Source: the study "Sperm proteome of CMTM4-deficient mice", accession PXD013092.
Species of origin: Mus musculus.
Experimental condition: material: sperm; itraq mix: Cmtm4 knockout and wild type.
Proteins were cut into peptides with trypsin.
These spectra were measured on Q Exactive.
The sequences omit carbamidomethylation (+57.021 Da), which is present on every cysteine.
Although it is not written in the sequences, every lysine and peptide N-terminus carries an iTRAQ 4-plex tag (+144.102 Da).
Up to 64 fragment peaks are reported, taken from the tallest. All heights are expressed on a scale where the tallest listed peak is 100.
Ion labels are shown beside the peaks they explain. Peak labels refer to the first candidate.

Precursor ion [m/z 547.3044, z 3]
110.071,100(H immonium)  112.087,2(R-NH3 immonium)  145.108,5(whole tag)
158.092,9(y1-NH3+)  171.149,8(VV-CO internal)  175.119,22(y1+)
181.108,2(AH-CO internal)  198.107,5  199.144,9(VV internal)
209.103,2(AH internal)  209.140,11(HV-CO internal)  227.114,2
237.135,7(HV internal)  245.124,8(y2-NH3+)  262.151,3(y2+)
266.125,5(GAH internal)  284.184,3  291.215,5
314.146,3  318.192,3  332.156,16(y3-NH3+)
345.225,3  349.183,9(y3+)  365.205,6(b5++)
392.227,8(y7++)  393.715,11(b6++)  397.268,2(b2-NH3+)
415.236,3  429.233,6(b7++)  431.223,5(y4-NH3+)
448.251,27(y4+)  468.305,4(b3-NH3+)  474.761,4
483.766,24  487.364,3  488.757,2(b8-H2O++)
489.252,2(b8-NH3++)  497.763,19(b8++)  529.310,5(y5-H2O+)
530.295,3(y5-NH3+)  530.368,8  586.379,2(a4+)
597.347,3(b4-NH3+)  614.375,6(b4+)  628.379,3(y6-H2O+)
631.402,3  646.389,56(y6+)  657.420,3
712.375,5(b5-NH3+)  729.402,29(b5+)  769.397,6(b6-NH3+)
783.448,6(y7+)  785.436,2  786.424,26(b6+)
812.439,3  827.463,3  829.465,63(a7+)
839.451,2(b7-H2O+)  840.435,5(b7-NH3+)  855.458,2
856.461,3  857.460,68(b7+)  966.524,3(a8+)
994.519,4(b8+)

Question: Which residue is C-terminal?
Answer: Arginine (R).

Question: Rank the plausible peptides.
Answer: RLAEDGAHVVVSSR - 0.99

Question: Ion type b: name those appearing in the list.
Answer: b4, b5, b6, b7 and b8.